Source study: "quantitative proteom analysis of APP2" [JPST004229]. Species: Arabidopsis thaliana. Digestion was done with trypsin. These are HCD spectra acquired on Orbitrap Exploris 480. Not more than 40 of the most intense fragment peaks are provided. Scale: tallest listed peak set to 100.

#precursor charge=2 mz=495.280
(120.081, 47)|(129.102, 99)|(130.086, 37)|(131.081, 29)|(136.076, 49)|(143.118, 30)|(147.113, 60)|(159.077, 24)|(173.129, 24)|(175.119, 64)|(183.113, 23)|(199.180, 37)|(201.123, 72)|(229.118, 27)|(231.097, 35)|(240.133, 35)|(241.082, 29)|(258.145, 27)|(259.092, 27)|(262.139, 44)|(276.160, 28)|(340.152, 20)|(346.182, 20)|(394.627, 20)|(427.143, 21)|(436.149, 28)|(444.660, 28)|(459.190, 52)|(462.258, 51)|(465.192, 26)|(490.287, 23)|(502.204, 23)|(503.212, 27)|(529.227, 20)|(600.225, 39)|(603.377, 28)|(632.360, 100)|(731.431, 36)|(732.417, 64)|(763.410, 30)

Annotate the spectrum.
129.102 y1-H2O | 130.086 y1-NH3 | 131.081 a2 | 147.113 y1 | 159.077 b2 | 240.133 b3-H2O | 258.145 b3 | 276.160 y2 | 490.287 y4 | 603.377 y5 | 732.417 y6

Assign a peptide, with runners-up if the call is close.
GTVEITIEK
Estimated confidence: 99%
Other candidates: none

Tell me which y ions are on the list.
y1, y2, y4, y5 and y6.

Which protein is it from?
Peptidyl-prolyl cis-trans isomerase CYP37, chloroplastic (CYP37, P82869), residues 265 to 273 (not unique: other genes encoding it, 2).

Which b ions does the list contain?
b2 and b3.

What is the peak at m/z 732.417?
m/z 732.417 = y6; the last 6 residues (EITIEK), charge 1+.